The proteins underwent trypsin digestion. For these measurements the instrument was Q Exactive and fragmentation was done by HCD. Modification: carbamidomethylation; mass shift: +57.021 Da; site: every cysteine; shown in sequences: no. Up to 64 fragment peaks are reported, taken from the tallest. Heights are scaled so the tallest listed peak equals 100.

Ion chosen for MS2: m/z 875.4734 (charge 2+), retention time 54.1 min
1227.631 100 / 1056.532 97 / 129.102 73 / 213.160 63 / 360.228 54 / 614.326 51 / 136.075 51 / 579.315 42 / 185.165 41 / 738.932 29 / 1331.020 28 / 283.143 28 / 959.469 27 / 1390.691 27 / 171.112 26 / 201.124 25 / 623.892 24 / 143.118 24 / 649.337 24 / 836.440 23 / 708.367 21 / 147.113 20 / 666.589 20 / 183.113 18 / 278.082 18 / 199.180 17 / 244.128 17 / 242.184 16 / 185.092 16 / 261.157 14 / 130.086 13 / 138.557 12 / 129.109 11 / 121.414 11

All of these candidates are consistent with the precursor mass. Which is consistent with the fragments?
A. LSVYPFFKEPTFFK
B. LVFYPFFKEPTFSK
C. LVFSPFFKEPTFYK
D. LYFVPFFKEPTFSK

The answer is B. Match counts for b and y ions: 2 for A, 9 for B, 4 for C and 6 for D.

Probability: 0.90
Marked peaks:
  1227.631 y10
  129.102 y1-H2O
  213.160 b2
  360.228 b3
  614.326 y10++
  136.075 Y immonium
  579.315 y5
  185.165 a2
  1390.691 y11
  649.337 PFFKE internal
  836.440 y7
  708.367 y6
  147.113 y1
  130.086 y1-NH3